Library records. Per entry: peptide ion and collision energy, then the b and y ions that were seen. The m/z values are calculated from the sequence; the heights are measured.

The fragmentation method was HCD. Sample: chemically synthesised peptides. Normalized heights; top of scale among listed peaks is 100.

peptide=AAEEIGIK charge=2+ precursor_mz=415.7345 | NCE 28
143.081 45 b2
147.113 9 y1
215.655 1 y4++
260.197 4 y2
272.124 4 b3
317.218 23 y3
344.697 1 y6++
380.216 7 y7++
401.167 2 b4
430.302 18 y4
559.345 27 y5
571.272 1 b6
684.356 1 b7
688.388 100 y6
759.425 34 y7

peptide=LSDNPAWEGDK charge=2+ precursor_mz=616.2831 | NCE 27
147.113 5 y1
201.123 27 b2
262.140 2 y2
316.150 9 b3
319.161 17 y3
401.690 17 y7++
430.193 22 b4
448.204 21 y4
458.712 5 y8++
516.225 1 y9++
527.246 2 b5
598.283 7 b6
634.283 25 y5
705.320 12 y6
784.362 5 b7
802.373 100 y7
913.405 2 b8
916.416 24 y8
1031.443 45 y9
1085.453 1 b10
1118.475 41 y10

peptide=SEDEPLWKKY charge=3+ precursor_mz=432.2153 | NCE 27
182.081 11 y1
217.082 56 b2
310.176 14 y2
312.679 2 y4++
332.109 5 b3
369.221 2 y5++
417.747 100 y6++
438.271 12 y3
461.151 3 b4
482.269 8 y7++
539.782 73 y8++
558.204 2 b5
604.303 21 y9++
624.350 23 y4
671.288 1 b6
737.434 8 y5
834.487 38 y6
963.530 1 y7

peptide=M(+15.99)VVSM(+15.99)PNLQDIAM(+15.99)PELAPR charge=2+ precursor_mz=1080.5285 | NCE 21
175.119 2 y1
247.111 13 b2
272.172 48 y2
343.209 37 y3
346.180 34 b3
433.212 9 b4
456.293 7 y4
580.247 51 b5
585.336 2 y5
682.388 100 y6
790.909 15 y14++
829.424 22 y7
864.426 10 y15++
900.461 31 y8
904.427 10 b8
907.942 19 y16++
957.477 17 y17++
1013.545 10 y9
1032.485 11 b9
1128.572 15 y10
1147.512 7 b10
1256.630 14 y11
1260.596 12 b11
1331.633 8 b12
1369.714 5 y12
1478.669 34 b13
1483.757 2 y13
1580.810 72 y14
1704.764 1 b15
1727.845 4 y15
1814.878 12 y16
1817.848 6 b16
1888.885 9 b17
1913.946 1 y17